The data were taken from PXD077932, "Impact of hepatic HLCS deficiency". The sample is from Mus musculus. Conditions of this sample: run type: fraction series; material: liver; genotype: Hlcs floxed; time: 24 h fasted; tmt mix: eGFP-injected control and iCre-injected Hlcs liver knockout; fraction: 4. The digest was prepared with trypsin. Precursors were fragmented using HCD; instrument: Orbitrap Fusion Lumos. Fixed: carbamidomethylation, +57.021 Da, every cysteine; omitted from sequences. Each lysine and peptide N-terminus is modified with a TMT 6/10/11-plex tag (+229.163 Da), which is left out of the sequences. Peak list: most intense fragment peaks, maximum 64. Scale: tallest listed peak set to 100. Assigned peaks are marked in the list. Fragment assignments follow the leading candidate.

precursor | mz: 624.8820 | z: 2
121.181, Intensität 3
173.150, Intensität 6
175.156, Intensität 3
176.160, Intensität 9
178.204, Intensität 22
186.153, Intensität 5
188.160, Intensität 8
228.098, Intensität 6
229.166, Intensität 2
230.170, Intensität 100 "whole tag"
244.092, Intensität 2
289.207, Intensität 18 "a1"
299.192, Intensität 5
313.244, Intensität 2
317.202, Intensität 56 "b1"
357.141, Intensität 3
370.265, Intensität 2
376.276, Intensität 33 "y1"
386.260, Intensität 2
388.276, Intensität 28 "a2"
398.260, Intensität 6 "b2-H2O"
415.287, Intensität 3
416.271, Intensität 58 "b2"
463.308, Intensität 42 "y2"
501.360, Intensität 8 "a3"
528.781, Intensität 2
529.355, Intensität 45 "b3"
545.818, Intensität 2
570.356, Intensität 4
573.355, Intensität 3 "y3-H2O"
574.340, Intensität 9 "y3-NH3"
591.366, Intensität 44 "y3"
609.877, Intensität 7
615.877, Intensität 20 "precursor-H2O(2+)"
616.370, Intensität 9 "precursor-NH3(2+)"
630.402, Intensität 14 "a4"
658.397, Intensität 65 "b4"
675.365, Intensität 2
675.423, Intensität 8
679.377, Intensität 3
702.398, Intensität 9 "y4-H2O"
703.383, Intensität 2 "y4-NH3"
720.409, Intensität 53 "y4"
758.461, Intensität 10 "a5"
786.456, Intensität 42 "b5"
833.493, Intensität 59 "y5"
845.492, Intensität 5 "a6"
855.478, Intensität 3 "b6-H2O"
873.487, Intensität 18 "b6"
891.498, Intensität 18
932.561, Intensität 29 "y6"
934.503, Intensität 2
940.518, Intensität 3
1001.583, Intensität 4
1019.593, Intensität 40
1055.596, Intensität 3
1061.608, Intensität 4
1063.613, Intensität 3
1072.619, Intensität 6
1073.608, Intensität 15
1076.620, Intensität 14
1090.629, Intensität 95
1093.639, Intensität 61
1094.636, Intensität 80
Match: SVLEQSK
Certainty: firm, 99%
Mods: only the fixed ones
Monoisotopic mass: 1247.7491 Da
Cleavages seen: 6 of 6
From protein: Heat shock 70 kDa protein 4 (Hspa4, Q61316)
Position in protein: 323-329
Organism: Mus musculus